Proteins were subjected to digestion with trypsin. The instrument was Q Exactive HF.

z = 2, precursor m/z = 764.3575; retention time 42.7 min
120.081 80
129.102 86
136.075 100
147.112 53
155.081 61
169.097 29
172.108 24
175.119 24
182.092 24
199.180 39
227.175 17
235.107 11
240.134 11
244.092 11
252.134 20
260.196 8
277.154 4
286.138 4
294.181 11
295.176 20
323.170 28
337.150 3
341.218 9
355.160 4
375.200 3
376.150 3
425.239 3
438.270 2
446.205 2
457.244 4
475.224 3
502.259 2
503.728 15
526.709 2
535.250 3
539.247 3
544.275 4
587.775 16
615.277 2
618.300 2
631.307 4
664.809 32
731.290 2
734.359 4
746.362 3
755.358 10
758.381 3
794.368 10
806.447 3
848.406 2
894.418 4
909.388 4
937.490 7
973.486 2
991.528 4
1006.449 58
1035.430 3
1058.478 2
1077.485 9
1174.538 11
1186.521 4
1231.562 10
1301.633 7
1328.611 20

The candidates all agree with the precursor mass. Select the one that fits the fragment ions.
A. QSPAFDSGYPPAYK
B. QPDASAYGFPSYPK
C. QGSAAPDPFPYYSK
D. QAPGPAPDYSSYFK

Option D: QAPGPAPDYSSYFK.

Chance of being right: 99%
Peak identities: 120.08 imm F, 129.10 y(1)-H2O, 136.08 imm Y, 147.11 y(1), 155.08 int PG, 169.10 int AP, 172.11 a(2), 182.09 b(2)-H2O, 252.13 int PGP, 277.15 y(2)-NH3, 294.18 y(2), 323.17 int APGP, 337.15 b(4)-NH3, 376.15 int PDY, 457.24 y(3), 503.73 y(8)++, 535.25 int PGPAPD, 539.25 y(9)++, 544.28 y(4), 587.78 y(10)++, 631.31 y(5), 664.81 y(12)++, 755.36 precursor-H2O++, 794.37 y(6), 909.39 y(7), 1006.45 y(8), 1077.49 y(9), 1174.54 y(10), 1231.56 y(11), 1328.61 y(12)